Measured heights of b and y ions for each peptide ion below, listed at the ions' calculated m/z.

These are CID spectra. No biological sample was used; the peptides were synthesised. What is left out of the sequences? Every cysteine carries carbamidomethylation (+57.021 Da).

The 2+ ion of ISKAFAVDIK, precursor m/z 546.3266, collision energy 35
<peaks>
201.123 (int. 3) <b2>
260.197 (int. 67) <y2>
273.168 (int. 1) <y5^2+>
274.166 (int. 1) <b5^2+>
329.218 (int. 8) <b3>
359.218 (int. 1) <b7^2+>
375.224 (int. 9) <y3>
382.221 (int. 10) <y7^2+>
400.255 (int. 15) <b4>
416.732 (int. 1) <b8^2+>
446.269 (int. 36) <y8^2+>
473.274 (int. 1) <b9^2+>
474.292 (int. 8) <y4>
489.785 (int. 41) <y9^2+>
547.324 (int. 1) <b5>
618.361 (int. 5) <b6>
692.398 (int. 39) <y6>
717.429 (int. 8) <b7>
763.435 (int. 60) <y7>
832.456 (int. 100) <b8>
891.530 (int. 12) <y8>
945.540 (int. 10) <b9>
978.562 (int. 6) <y9>
</peaks>

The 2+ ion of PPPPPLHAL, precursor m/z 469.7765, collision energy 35
<peaks>
132.102 (int. 1) <y1>
195.113 (int. 8) <b2>
203.139 (int. 5) <y2>
227.145 (int. 1) <y4^2+>
275.671 (int. 1) <y5^2+>
292.166 (int. 1) <b3>
324.197 (int. 9) <y6^2+>
340.198 (int. 5) <y3>
368.711 (int. 79) <b7^2+>
372.724 (int. 100) <y7^2+>
389.218 (int. 1) <b4>
404.229 (int. 57) <b8^2+>
421.250 (int. 90) <y8^2+>
453.282 (int. 5) <y4>
486.271 (int. 1) <b5>
550.335 (int. 5) <y5>
599.355 (int. 19) <b6>
647.388 (int. 11) <y6>
736.414 (int. 9) <b7>
744.440 (int. 43) <y7>
807.451 (int. 2) <b8>
841.493 (int. 4) <y8>
</peaks>

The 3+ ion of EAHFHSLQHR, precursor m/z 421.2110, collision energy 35
<peaks>
175.119 (int. 17) <y1>
201.087 (int. 65) <b2>
243.111 (int. 2) <b4^2+>
277.164 (int. 2) <y4^2+>
311.640 (int. 1) <b5^2+>
312.178 (int. 5) <y2>
320.680 (int. 10) <y5^2+>
338.146 (int. 2) <b3>
355.156 (int. 4) <b6^2+>
389.209 (int. 17) <y6^2+>
411.698 (int. 36) <b7^2+>
440.236 (int. 1) <y3>
462.744 (int. 7) <y7^2+>
531.273 (int. 100) <y8^2+>
544.257 (int. 25) <b9^2+>
553.320 (int. 5) <y4>
566.792 (int. 7) <y9^2+>
622.273 (int. 2) <b5>
640.353 (int. 4) <y5>
777.411 (int. 1) <y6>
822.389 (int. 1) <b7>
950.448 (int. 1) <b8>
</peaks>